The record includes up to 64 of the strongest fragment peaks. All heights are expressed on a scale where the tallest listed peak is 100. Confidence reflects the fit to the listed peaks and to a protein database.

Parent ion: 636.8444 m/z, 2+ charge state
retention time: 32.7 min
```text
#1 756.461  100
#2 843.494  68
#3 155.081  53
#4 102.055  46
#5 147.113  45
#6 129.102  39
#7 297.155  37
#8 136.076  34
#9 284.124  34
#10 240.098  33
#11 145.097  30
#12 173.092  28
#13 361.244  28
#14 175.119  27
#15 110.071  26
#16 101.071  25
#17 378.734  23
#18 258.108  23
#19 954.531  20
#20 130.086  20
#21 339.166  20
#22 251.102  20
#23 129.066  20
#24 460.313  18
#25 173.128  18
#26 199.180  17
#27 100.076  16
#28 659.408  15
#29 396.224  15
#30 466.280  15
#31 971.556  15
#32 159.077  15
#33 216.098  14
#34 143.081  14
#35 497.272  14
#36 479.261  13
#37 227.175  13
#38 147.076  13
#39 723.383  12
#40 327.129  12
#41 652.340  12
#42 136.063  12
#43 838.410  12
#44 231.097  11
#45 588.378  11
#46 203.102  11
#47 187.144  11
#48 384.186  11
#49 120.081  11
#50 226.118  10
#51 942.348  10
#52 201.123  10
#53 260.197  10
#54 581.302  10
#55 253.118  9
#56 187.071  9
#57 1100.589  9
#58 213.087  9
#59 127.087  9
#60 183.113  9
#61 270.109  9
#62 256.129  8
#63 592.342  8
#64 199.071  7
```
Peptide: ATEQSPAQVTIK (almost certain)
PTMs: none
Theoretical neutral mass: 1271.6721 Da
Intensity explained: 66%
Backbone bonds with an ion: 9 of 11
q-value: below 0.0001
From protein: 1-phosphatidylinositol 4,5-bisphosphate phosphodiesterase gamma (sl, Q9VXH3)
Position in protein: 170-181
Protein's organism: Drosophila melanogaster
Measured neutral mass: 1271.674 Da
Order not shown by the fragments: A1-T2, A7-Q8
Peaks accounted for: y1 147.113, y2 260.197, y3 361.244, y4 460.313, y6 659.408, y7 756.461, y7++ 378.734, y8 843.494, y9 971.556, y10 1100.589, b2 173.092, y1-H2O 129.102, y1-NH3 130.086, y9-NH3 954.531, b2-H2O 155.081, b3-H2O 284.124, a2 145.097, internal VT-CO 173.128, internal VT-H2O 183.113, internal VT 201.123, internal TE-CO 203.102, internal TE-H2O 213.087, internal QS 216.098, internal TE 231.097, internal EQ-H2O 240.098, internal SPA 256.129, internal EQ 258.108, internal PAQ 297.155, internal QSPA 384.186, internal PAQV 396.224, internal PAQVT 497.272, immonium Q 101.071, immonium E 102.055

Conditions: The sample originates from Drosophila melanogaster. Proteins were digested with trypsin. Instrument: Q Exactive, HCD.